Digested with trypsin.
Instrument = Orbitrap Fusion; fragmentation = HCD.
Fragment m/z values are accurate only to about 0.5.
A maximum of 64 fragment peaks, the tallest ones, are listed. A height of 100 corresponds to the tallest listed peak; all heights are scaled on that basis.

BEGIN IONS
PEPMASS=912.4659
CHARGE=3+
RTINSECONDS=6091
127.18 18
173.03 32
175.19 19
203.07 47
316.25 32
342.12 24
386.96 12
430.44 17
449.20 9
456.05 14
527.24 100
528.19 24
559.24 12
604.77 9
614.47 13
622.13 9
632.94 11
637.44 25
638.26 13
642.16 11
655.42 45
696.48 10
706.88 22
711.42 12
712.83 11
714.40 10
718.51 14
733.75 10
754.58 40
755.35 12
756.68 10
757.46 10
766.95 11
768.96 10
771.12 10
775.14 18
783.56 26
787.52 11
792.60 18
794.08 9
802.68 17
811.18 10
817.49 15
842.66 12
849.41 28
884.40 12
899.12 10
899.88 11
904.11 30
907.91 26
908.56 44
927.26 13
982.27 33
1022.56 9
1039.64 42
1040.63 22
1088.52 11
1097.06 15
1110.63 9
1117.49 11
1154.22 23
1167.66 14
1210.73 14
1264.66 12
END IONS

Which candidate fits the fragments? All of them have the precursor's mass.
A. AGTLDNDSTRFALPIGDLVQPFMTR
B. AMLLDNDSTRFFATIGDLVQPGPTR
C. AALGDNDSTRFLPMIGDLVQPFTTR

Result: B, AMLLDNDSTRFFATIGDLVQPGPTR. Tally of matched b and y ions: 1 for A, 17 for B and 4 for C.

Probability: 0.99
Ion assignments: 175.19 y1; 203.07 b2; 316.25 b3; 430.44 y4; 527.24 y5; 528.19 y5 M+1; 559.24 b10^2; 632.94 b11^2; 637.44 y6-18; 638.26 y6-18 M+1; 655.42 y6; 754.58 y7; 783.56 b14-18^2; 792.60 b14^2; 849.41 b15^2 or y8-18; 982.27 y18^2; 1022.56 y10-17; 1039.64 y10; 1040.63 y10 M+1; 1117.49 b10; 1210.73 y22^2; 1264.66 b11